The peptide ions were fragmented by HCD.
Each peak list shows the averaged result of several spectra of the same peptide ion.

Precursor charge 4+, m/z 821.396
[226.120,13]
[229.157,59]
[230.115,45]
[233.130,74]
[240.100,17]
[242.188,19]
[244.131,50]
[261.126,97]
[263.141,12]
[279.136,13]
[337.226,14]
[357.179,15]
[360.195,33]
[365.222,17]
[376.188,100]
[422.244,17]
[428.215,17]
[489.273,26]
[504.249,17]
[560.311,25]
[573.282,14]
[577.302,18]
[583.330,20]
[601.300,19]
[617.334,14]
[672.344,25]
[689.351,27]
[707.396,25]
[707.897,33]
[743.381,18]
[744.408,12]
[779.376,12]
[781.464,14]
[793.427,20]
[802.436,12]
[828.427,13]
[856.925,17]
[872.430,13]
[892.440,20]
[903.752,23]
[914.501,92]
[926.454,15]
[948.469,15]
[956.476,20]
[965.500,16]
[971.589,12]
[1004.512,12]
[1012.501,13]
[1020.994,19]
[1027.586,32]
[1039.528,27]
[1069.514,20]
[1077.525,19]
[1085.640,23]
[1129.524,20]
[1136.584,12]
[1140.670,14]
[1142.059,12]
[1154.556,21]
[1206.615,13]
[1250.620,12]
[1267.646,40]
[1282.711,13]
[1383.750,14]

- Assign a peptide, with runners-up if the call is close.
  #1 VLADMAAAEQELEQAFERWEYLEALKN[Deamidated]GG	confident, 99%

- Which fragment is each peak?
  {"376.188": "y(4)", "489.273": "y(5)", "560.311": "y(6)", "689.351": "y(7)", "802.436": "y(8)", "965.500": "y(9)", "856.925": "y(14)(2+)", "892.440": "y(15)(2+)", "956.476": "y(16)(2+)", "1020.994": "y(17)(2+)", "1077.525": "y(18)(2+)", "1142.059": "y(19)(2+)", "601.300": "b(6)", "672.344": "b(7)", "743.381": "b(8)", "872.430": "b(9)", "1129.524": "b(11)", "1012.501": "b(26)(3+)", "948.469": "y(9)-NH3"}

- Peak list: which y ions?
  y4, y5, y6, y7, y8, y9, y14, y15, y16, y17, y18 and y19.